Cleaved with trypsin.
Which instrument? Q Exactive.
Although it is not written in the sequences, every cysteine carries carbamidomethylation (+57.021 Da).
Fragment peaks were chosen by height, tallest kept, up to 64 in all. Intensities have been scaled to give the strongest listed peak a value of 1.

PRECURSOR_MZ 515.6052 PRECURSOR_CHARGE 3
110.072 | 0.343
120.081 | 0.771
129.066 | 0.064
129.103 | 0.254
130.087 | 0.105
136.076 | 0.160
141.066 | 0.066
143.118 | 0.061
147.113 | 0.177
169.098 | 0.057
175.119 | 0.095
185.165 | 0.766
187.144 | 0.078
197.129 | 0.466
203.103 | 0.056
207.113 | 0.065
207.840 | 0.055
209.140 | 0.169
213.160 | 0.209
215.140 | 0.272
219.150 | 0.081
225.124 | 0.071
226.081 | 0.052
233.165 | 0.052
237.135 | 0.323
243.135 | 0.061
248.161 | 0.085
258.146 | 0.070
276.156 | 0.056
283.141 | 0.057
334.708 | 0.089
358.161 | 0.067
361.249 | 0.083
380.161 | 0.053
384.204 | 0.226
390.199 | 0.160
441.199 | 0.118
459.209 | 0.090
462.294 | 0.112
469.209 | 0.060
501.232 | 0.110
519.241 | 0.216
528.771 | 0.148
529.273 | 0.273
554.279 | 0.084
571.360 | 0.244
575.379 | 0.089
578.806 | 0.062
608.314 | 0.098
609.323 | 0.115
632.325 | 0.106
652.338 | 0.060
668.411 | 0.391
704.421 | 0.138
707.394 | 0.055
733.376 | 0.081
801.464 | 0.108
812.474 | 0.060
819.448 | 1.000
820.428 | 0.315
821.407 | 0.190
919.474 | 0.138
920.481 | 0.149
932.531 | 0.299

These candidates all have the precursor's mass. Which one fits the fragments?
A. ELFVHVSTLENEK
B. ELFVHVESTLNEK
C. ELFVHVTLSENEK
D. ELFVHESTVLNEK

Answer: A
Count of matched b and y ions: 9 for A, 6 for B, 7 for C and 6 for D.

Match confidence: almost certain
Assignments: imm H (110.07), imm F (120.08), y1-H2O+ (129.10), y1-NH3+ (130.09), y1+ (147.11), a2+ (215.14), b2-H2O+ (225.12), b2+ (243.14), y2-H2O+ (258.15), y2+ (276.16), int. FVH (384.20), b3+ (390.20), y4-H2O+ (501.23), y4+ (519.24), y9++ (528.77), b5-H2O+ (608.31), y5+ (632.33), b6-H2O+ (707.39), y6+ (733.38), y8+ (919.47), y8+ iso1 (920.48)
Looks chimeric with: VLDELTLTK (2+, m/z 516.30): b2+ (213.16), y2+ (248.16), y4+ (462.29), y5+ (575.38), y6+ (704.42), y7+ (819.45), y8+ (932.53)